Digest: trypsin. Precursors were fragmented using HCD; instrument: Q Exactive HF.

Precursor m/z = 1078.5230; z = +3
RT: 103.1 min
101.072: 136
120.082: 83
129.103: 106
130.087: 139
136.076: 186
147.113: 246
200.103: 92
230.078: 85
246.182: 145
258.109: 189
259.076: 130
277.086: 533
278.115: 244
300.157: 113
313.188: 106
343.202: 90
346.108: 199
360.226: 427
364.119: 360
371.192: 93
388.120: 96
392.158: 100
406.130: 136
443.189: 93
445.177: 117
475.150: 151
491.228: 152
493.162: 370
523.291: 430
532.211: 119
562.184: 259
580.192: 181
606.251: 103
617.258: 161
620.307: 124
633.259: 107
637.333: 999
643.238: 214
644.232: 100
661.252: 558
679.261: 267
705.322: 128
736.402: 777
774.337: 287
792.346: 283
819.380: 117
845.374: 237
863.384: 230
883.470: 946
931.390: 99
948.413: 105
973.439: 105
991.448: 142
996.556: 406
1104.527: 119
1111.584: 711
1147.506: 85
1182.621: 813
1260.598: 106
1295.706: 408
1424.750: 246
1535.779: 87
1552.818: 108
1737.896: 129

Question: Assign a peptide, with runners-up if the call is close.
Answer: SEM(ox)ESVLAQLDNYGQQELADLFVNYNVK
How sure: near certain

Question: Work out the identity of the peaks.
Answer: Imm-Q = 101.07; Imm-F = 120.08; y1-H2O = 129.10; y1-NH3 = 130.09; Imm-Y = 136.08; y1 = 147.11; int AQ = 200.10; int DN = 230.08; y2 = 246.18; int QE = 258.11; int EM(ox)-H2O = 259.08; int EM(ox) = 277.09; int NY = 278.12; int LAD = 300.16; int LAQ = 313.19; y3-NH3 = 343.20; b3-H2O = 346.11; y3 = 360.23; b3 = 364.12; int QEL = 371.19; int EM(ox)E-H2O = 388.12; int NYN = 392.16; int EM(ox)E = 406.13; int GQQE = 443.19; b4-H2O = 475.15; int VNYN = 491.23; b4 = 493.16; y4 = 523.29; b5-H2O = 562.18; b5 = 580.19; y5-NH3 = 620.31; y5 = 637.33; b6-H2O = 661.25; b6 = 679.26; y6 = 736.40; b7-H2O = 774.34; b7 = 792.35; b8-H2O = 845.37; b8 = 863.38; y7 = 883.47; b9-H2O = 973.44; b9 = 991.45; y8 = 996.56; b10 = 1104.53; y9 = 1111.58; y10 = 1182.62; y11 = 1295.71; y12 = 1424.75; y13-NH3 = 1535.78; y13 = 1552.82; y15 = 1737.90

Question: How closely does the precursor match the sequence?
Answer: +7.3 ppm, based on a calculated m/z of 1078.5151.